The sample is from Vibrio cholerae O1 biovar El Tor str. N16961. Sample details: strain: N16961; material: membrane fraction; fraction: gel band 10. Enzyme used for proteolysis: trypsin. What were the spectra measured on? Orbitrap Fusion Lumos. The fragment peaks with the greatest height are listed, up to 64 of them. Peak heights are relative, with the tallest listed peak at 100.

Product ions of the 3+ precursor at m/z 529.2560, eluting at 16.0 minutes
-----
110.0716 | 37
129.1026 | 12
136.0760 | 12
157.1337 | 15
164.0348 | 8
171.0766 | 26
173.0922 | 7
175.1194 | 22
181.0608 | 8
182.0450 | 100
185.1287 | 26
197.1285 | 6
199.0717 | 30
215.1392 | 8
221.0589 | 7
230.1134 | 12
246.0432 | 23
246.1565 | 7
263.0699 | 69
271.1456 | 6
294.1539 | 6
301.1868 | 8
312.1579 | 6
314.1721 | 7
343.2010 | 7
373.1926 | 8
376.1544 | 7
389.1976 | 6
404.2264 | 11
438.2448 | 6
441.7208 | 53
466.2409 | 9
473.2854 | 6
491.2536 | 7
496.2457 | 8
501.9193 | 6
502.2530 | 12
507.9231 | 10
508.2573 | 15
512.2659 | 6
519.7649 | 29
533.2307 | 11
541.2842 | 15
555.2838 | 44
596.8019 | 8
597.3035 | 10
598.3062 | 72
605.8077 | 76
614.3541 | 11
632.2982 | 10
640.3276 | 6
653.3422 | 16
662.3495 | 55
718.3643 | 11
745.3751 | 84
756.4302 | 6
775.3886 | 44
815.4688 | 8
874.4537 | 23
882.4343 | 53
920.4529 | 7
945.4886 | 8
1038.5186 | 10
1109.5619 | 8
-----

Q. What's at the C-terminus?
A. Residue: arginine (R).

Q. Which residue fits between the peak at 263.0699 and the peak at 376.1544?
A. Gap: 113.0845 | Match: leucine or isoleucine (L/I) | Residue mass: 113.0841

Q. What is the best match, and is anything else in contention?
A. {"DM[Oxidation]LTAGVHFGHQTR": "99%"}

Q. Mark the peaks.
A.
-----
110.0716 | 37 H immonium
129.1026 | 12 ?
136.0760 | 12 ?
157.1337 | 15 ?
164.0348 | 8 ?
171.0766 | 26 ?
173.0922 | 7 int TA
175.1194 | 22 y1
181.0608 | 8 ?
182.0450 | 100 ?
185.1287 | 26 ?
197.1285 | 6 int LT-H2O
199.0717 | 30 b2-CH4SO
215.1392 | 8 int LT
221.0589 | 7 ?
230.1134 | 12 int QT
246.0432 | 23 ?
246.1565 | 7 ?
263.0699 | 69 b2
271.1456 | 6 y4++
294.1539 | 6 int GVH
301.1868 | 8 ?
312.1579 | 6 b3-CH4SO
314.1721 | 7 ?
343.2010 | 7 ?
373.1926 | 8 y6++
376.1544 | 7 b3
389.1976 | 6 ?
404.2264 | 11 y3
438.2448 | 6 ?
441.7208 | 53 y7++
466.2409 | 9 ?
473.2854 | 6 ?
491.2536 | 7 y8++
496.2457 | 8 ?
501.9193 | 6 ?
502.2530 | 12 ?
507.9231 | 10 prec-CH4SO+++
508.2573 | 15 prec-CH4SO+++ isotope
512.2659 | 6 ?
519.7649 | 29 y9++
533.2307 | 11 ?
541.2842 | 15 y4
555.2838 | 44 y10++
596.8019 | 8 y11-H2O++
597.3035 | 10 y11-H2O++ isotope
598.3062 | 72 y5
605.8077 | 76 y11++
614.3541 | 11 ?
632.2982 | 10 ?
640.3276 | 6 b7-CH4SO
653.3422 | 16 y12-H2O++
662.3495 | 55 y12++
718.3643 | 11 ?
745.3751 | 84 y6
756.4302 | 6 ?
775.3886 | 44 ?
815.4688 | 8 ?
874.4537 | 23 ?
882.4343 | 53 y7
920.4529 | 7 ?
945.4886 | 8 ?
1038.5186 | 10 y9
1109.5619 | 8 y10
-----

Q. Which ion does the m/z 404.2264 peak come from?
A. Assignment for m/z 404.2264: y3, i.e. the last 3 residues (QTR), charge 1+.

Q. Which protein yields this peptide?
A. Small ribosomal subunit protein uS2 (rpsB, Q9KPV2), residues 8 to 21.